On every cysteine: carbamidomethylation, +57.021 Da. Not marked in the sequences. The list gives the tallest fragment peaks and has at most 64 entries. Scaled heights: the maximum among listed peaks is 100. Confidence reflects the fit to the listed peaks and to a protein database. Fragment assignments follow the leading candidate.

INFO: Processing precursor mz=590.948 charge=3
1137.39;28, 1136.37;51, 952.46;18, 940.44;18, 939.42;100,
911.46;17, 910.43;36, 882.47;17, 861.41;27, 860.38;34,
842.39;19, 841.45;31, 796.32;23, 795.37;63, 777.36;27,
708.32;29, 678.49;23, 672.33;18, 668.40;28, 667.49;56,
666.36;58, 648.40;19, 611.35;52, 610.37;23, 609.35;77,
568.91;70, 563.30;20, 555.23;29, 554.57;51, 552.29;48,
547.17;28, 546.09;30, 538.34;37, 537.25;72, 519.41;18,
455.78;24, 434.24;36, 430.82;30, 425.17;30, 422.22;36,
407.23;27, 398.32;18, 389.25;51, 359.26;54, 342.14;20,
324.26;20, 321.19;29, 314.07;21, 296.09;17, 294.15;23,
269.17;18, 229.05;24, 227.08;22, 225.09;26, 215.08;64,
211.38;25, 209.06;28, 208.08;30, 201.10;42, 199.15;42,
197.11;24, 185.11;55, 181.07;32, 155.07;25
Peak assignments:
185.11	y1
321.19	y2
422.22	y3
537.25	y4
269.17	y4^2+
666.36	y5
795.37	y6
398.32	y6^2+
910.43	y7
455.78	y7^2+
648.40	y5-18
777.36	y6-18
611.35	y10-98^2+
208.08	b2-18
434.24	b4-18
568.91	b10-98^2+
796.32	y6 M+1
911.46	y7 M+1
Suggested sequence: QPLLLS[+79.9663]EDEEDTK[+8.0142]R[+10.0083]
Confidence: very high
Not ruled out: none found
Monoisotopic mass: 1769.8203 Da; Backbone bonds with an ion: 7 of 13

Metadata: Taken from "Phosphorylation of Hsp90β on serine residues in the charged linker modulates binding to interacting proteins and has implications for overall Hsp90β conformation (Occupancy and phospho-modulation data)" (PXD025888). Organism(s): Homo sapiens. Measurements were performed with Orbitrap Fusion as the instrument. Expect fragment mass errors of up to 0.5 m/z.